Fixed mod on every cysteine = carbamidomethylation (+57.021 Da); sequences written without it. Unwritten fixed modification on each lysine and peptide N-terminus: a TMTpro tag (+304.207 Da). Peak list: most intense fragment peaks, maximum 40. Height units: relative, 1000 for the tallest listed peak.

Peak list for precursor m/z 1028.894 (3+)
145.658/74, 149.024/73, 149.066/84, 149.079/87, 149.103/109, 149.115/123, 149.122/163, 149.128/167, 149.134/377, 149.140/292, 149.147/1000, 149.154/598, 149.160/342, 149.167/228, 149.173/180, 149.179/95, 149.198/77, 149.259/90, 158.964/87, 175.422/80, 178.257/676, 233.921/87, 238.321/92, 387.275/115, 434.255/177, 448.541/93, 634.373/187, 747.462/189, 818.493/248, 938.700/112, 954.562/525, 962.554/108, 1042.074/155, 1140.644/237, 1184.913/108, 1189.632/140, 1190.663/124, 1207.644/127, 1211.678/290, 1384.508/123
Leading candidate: ELSLAGSGSTPPTTAQAAWPEVLELVR - probable
Explained intensity: 28%
Bonds covered: 10 of 26
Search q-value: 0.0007
Protein match: Myosin light chain kinase 3 (Mylk3, Q3UIZ8)
Species: Mus musculus
Observed mass: 3083.660 Da
Stretches of unproven order: L2-S3, G6-S7, G8-T10, P11-A17, P20-E24, L25-R27
Peak assignments: 387.275 y3, 434.255 b1, 634.373 b3, 747.462 b4, 818.493 b5, 954.562 y8, 962.554 b7, 1140.644 y9, 1189.632 b10-H2O, 1207.644 b10, 1211.678 y10

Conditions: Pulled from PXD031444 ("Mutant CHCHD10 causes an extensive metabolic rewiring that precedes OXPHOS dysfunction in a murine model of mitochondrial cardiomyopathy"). The material is from Mus musculus. Sample conditions: material: heart. The protease used was trypsin. Fragmentation: HCD; instrument: Orbitrap Fusion Lumos.